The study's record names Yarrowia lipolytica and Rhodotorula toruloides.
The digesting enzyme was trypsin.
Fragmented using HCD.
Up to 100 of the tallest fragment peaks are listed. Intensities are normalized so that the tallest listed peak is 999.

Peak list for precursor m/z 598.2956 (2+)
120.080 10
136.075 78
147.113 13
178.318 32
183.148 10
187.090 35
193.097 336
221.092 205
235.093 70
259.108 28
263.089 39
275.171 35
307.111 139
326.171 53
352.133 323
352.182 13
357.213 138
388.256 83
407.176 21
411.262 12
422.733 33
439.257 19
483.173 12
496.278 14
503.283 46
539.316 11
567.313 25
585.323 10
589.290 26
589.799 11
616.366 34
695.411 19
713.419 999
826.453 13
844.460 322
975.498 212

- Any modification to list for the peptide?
  None to report.

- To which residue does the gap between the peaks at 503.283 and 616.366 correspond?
  They sit 113.083 apart, and that matches leucine or isoleucine (L/I) (residue mass 113.084).

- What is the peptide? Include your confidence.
  GYMMPLDLGAK
How sure: very high, 99%
Other contenders: n/a

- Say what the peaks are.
  m/z 713.419: y7
m/z 193.097: a2
m/z 352.133: b3
m/z 844.460: y8
m/z 975.498: y9
m/z 221.092: b2
m/z 357.213: y7^2+
m/z 388.256: y4
m/z 136.075: imm. Y
m/z 235.093: int(MM-CO)
m/z 326.171: int(PLD)
m/z 503.283: y5
m/z 263.089: int(MM)
m/z 275.171: y3
m/z 616.366: y6
m/z 422.733: y8^2+
m/z 589.290: precursor-H2O^2+
m/z 567.313: int(PLDLGA)
m/z 439.257: int(PLDL)
m/z 695.411: y7-H2O
m/z 496.278: int(PLDLG)
m/z 826.453: y8-H2O
m/z 147.113: y1
m/z 483.173: b4